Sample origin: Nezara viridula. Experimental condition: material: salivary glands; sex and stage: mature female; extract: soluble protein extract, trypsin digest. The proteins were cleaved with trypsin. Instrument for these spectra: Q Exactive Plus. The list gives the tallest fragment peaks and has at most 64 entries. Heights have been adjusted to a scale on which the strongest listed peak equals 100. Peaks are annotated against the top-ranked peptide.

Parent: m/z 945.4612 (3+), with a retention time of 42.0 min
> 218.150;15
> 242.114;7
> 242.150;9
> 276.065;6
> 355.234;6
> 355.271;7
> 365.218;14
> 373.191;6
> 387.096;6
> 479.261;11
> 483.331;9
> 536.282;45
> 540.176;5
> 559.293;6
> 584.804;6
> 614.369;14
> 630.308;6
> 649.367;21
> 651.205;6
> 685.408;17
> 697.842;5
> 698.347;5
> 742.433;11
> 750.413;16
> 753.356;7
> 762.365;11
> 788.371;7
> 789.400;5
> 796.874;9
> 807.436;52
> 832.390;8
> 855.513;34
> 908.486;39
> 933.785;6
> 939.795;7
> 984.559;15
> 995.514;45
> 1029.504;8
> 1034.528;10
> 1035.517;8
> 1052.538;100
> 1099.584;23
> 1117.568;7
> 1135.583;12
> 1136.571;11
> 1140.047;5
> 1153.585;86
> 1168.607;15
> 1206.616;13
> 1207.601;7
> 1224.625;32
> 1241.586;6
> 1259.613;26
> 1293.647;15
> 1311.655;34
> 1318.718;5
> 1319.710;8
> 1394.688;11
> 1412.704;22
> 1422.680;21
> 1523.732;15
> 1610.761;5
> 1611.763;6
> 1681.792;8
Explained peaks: 218.150 = y2, 365.218 = y3, 479.261 = y4, 536.282 = y5, 649.367 = y6, 750.413 = y7, 807.436 = y8, 908.486 = y9, 995.514 = y10, 1052.538 = y11, 1153.585 = y12, 1224.625 = y13, 1311.655 = y14, 1412.704 = y15, 355.271 = b3, 483.331 = b4, 614.369 = b5, 685.408 = b6, 742.433 = b7, 855.513 = b8, 984.559 = b9, 1099.584 = b10, 1259.613 = b11, 630.308 = b11^2, 1422.680 = b12, 1523.732 = b13, 762.365 = b13^2, 1610.761 = b14, 1681.792 = b15, 1034.528 = y11-H2O, 1035.517 = y11-NH3, 1135.583 = y12-H2O, 1206.616 = y13-H2O, 1207.601 = y13-NH3, 1293.647 = y14-H2O, 1394.688 = y15-H2O, 697.842 = y15-H2O^2, 698.347 = y15-NH3^2, 753.356 = b13-H2O^2, 796.874 = b14-H2O^2, 832.390 = b15-H2O^2, 939.795 = prec-NH3^3, 242.150 = internal-LQ, 276.065 = internal-DC(cam), 355.234 = internal-LLQ, 373.191 = internal-LQM, 540.176 = internal-DC(cam)YT, 1611.763 = b14 13C
Match: KLLQMAGIEDC(cam)YTSATGSTGTLGNFAK
Probability correct: 99%
Modifications: carbamidomethylation on C11 | Elemental formula: C121H196N32O42S2 | Calculated monoisotopic mass: 2833.3626 Da | Bonds covered: 23 of 26 | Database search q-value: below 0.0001 | Observed mass: 2833.362 Da | Order not shown by the fragments: K1-L3, A26-K27